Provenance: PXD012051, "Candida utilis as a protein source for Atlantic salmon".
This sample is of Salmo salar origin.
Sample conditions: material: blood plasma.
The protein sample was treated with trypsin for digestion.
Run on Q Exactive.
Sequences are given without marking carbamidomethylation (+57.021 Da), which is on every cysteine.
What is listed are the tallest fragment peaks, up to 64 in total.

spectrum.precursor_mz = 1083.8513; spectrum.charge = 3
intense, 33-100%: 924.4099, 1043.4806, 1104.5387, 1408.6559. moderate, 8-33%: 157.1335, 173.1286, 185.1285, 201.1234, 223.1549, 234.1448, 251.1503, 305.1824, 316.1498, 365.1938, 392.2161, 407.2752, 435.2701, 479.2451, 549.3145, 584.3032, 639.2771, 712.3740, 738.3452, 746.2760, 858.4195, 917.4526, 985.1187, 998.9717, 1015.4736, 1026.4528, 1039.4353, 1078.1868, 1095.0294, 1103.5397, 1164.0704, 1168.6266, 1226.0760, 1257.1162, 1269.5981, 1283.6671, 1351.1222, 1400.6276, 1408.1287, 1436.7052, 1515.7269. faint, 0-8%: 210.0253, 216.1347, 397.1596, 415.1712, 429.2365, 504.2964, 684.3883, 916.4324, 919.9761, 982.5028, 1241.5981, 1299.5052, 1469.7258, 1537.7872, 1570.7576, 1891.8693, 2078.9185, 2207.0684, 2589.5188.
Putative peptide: AILHNYSEDPITVRVELMEN[Deamidated]GEVCSSASK
ID confidence: 99%
Molecular formula: C137H221N37O50S2
Theoretical neutral mass: 3248.5329 Da
Mass error: -0.3 ppm
Explained intensity: 51%
Backbone bonds with an ion: 15 of 28
Precursor neutral mass: 3248.532 Da
Order taken from the database: A1-I2, L3-H4, E8-D9, P10-I11, T12-E19, G21-E22, S28-K29
Peak assignments: a2 157.13; internal TV-CO 173.13; b2 185.13; internal TV 201.12; y2-H2O 216.13; internal LH-CO 223.15; y2 234.14; internal LH 251.15; y3 305.18; internal LHN 365.19; y4 392.22; a4 407.28; internal HNY 415.17; b4 435.27; y5 479.25; b5 549.31; y6 639.28; b6 712.37; y7 738.35; y9 924.41; y18++ 998.97; b9-NH3 1026.45; y10 1039.44; b9 1043.48; y20-H2O++ 1095.03; y22++ 1226.08; y23++ 1269.60; y24++ 1351.12; b13-NH3 1436.71; y20 2207.07